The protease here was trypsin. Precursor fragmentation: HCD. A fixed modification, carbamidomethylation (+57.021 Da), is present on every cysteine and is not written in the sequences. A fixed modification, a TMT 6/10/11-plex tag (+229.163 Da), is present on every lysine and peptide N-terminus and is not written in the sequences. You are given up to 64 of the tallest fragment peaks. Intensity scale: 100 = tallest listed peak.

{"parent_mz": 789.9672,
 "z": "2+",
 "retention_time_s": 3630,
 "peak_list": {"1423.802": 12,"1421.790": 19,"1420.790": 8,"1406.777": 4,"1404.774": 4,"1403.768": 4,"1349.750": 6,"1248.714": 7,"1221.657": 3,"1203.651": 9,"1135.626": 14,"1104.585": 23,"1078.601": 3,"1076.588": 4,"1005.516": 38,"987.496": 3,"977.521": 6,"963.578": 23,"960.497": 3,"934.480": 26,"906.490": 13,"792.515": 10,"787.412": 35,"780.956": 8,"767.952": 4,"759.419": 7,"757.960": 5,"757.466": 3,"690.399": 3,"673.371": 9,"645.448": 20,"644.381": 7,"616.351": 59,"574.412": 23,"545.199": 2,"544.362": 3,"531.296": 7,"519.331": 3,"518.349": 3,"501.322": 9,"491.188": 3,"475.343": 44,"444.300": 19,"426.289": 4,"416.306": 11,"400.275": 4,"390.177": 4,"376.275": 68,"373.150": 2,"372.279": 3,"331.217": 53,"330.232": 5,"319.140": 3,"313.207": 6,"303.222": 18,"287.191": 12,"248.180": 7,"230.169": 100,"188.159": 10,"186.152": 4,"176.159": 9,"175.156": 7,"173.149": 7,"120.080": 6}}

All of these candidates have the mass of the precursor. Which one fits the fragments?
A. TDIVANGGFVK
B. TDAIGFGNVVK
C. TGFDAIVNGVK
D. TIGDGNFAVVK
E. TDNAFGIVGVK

Pick D, TIGDGNFAVVK.

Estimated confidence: confident, 99%
Ion assignments: 120.080 (imm F), 230.169 (tag ion), 303.222 (a1), 319.140 (int. GNF), 331.217 (b1), 376.275 (y1), 390.177 (int. GNFA), 416.306 (a2), 426.289 (b2-H2O), 444.300 (b2), 475.343 (y2), 501.322 (b3), 531.296 (y8-NH3++), 574.412 (y3), 616.351 (b4), 645.448 (y4), 673.371 (b5), 759.419 (a6), 780.956 (precursor-H2O++), 787.412 (b6), 792.515 (y5), 906.490 (a7), 934.480 (b7), 963.578 (y7), 977.521 (a8), 1005.516 (b8), 1076.588 (a9), 1078.601 (y8), 1104.585 (b9), 1135.626 (y9), 1203.651 (b10), 1248.714 (y10)